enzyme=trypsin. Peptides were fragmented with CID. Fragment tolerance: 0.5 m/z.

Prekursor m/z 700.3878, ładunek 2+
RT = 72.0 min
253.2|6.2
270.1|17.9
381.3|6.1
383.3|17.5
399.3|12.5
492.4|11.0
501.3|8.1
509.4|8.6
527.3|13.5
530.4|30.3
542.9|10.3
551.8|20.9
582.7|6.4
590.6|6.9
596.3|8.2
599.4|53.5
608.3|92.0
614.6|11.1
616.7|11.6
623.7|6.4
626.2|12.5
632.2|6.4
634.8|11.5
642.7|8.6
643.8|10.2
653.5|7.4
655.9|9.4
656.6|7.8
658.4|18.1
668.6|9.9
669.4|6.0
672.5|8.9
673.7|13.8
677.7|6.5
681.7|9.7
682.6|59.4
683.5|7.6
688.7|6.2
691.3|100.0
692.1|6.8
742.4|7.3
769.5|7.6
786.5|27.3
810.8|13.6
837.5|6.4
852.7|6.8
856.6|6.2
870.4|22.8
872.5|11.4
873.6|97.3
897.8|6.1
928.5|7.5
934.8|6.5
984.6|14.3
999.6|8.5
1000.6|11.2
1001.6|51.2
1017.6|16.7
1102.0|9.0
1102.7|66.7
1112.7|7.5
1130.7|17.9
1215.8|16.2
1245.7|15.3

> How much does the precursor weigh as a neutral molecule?
That works out to 1398.761 Da: (m/z − 1.00728) × 2.

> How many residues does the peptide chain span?
It has 12 residues.

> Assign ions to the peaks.
y_2+ +DK[+8.0142] (270.1); y_3+ +I (383.3); y_4+ +F (530.4); y_5+ +Q (658.4); y_6+ +Q (786.5); y_7+ +S (873.6); y_8+ +Q (1001.6); y_8++ (501.3); y_9+ +T (1102.7); y_9++ (551.8); y_10+ +L (1215.8); y_10++ (608.3); b_4+ (399.3); b_5+ +Q (527.3); b_6+ +S (614.6); b_7+ +Q (742.4); b_8+ +Q (870.4); b_9+ +F (1017.6); b_10+ +I (1130.7); b_11+ +D (1245.7); y_2-NH3+ (253.2); y_6-NH3+ (769.5); y_7-NH3+ (856.6); y_8-NH3+ (984.6); y_10-H2O++ (599.4); b_4-H2O+ (381.3); b_5-H2O+ (509.4); b_6-H2O+ (596.3); b_8-H2O+ (852.7); b_9-H2O+ (999.6); b_9-NH3+ (1000.6); b_10-H2O+ (1112.7); prec-H2O++ (691.3)

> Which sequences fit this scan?
1. LALTQSQQFIDK[+8.0142] | almost certain